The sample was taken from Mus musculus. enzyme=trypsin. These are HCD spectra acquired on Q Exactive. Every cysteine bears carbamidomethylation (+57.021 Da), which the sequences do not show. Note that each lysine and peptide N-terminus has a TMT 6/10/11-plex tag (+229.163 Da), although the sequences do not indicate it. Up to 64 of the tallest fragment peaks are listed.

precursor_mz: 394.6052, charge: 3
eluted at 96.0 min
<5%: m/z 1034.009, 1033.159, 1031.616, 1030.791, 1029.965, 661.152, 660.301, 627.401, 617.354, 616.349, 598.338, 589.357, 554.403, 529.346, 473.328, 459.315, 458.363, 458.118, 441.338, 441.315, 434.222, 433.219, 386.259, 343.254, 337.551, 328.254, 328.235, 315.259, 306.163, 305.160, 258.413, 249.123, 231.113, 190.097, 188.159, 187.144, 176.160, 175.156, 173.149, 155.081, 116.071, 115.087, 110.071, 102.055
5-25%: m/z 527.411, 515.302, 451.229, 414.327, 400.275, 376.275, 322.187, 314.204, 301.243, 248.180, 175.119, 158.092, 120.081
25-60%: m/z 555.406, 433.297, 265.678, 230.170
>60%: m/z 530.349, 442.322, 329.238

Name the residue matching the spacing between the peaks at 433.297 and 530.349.
The observed gap, 97.052, agrees with the residue mass of proline (P), 97.053.

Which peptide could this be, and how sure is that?
VILPPGK, high

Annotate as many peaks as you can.
b2 (442.322), y3 (530.349), b1 (329.238), b3 (555.406), y2 (433.297), cleaved tag (230.170), y3++ (265.678), y1 (376.275), a1 (301.243), y4++ (314.204), a2 (414.327), a3 (527.411), y4 (627.401), PG internal (155.081)

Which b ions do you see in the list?
b1, b2 and b3.